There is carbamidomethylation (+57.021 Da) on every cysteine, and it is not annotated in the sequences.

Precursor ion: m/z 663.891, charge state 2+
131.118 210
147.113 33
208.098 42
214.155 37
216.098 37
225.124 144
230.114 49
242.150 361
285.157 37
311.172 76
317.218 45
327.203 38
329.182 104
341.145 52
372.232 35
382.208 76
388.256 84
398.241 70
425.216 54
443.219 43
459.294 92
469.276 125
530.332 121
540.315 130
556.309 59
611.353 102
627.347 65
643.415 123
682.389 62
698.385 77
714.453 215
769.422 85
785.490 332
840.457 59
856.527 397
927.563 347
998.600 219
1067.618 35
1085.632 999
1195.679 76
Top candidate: LQSAAAAALAAAAVK
Assignment confidence: 99%
PTMs: none
Intensity explained: 76%
Backbone bonds with an ion: 12 of 14
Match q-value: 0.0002
Neutral mass: 1325.767 Da
Peaks accounted for: y1 (147.113), a2 (214.155), QS internal (216.098), b2-17 (225.124), SAA internal (230.114), b2 (242.150), AAAA internal (285.157), b3-18 (311.172), y3 (317.218), AAAL internal (327.203), b3 (329.182), b4-18 (382.208), y4 (388.256), y5 (459.294), y6 (530.332), y7 (643.415), y8 (714.453), y9 (785.490), y10 (856.527), y11 (927.563), y12 (998.600), y13-18 (1067.618), y13 (1085.632), y14-18 (1195.679)

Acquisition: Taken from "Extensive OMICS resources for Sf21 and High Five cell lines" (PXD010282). Species in the dataset: Spodoptera frugiperda and Trichoplusia ni. Experimental condition: strain: High Five; material: cells; extract: tryptic peptides, high pH reversed-phase prefractionated; method: MaxQuant Andromeda peak list, HCD FTMS. Protein cleavage by trypsin. Fragment m/z values are singly charged equivalents where a charge could be assigned, and as recorded otherwise.